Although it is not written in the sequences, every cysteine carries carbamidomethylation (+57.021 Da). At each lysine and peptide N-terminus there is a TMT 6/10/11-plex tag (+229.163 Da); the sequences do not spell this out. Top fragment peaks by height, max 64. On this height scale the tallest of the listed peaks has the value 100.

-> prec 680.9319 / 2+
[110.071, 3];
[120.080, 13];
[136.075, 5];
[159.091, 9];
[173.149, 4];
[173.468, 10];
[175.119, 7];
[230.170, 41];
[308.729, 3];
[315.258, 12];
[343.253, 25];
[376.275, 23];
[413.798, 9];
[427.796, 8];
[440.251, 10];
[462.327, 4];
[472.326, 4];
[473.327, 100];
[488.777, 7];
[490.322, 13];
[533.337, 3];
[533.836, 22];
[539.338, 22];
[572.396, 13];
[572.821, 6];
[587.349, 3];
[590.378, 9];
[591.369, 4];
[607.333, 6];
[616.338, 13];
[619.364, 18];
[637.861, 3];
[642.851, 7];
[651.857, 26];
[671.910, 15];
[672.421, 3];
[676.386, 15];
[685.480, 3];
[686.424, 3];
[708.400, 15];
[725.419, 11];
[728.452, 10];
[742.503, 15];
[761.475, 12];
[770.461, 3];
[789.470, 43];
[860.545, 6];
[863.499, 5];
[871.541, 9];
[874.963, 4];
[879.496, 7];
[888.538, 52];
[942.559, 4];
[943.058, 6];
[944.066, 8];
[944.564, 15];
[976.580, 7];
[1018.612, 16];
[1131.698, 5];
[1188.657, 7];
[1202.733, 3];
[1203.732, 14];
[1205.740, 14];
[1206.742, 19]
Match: LFEGLVPK (prob. 99%)
Modified residues: only the fixed ones
Formula: C60[13C]8H111N11[15N]2O15
Calculated mass: 1359.8532 Da
Error: -2.9 ppm
Intensity explained: 54%
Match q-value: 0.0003
Protein match: 3'(2'),5'-bisphosphate nucleotidase (CTHT_0019330, G0S319)
Species: Chaetomium thermophilum
Neutral mass: 1359.849 Da
Order not shown by the fragments: none
Assigned peaks: 120.08 = Imm-F, 230.17 = cleaved tag, 315.26 = a1, 343.25 = b1, 376.28 = y1, 462.33 = a2, 473.33 = y2, 490.32 = b2, 572.40 = y3, 591.37 = a3, 619.36 = b3, 672.42 = prec-NH3^2, 676.39 = b4, 685.48 = y4, 742.50 = y5, 761.48 = a5, 789.47 = b5, 860.55 = a6, 871.54 = y6, 888.54 = b6, 1018.61 = y7

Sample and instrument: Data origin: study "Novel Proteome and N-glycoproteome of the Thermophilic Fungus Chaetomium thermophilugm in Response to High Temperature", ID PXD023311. Taxonomy: Thermochaetoides thermophila. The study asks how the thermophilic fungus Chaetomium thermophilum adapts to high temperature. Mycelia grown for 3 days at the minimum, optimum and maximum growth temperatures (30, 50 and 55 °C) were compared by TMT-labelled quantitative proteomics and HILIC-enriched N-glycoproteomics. The sample: strain: CGMCC 3.17990; material: mycelium; medium: CCM medium; time: 3 days growth; temperature: 30, 50 and 55 °C mixed in one TMT set; fraction: 1. Digestion: trypsin. Spectra were recorded on Q Exactive Plus using HCD fragmentation.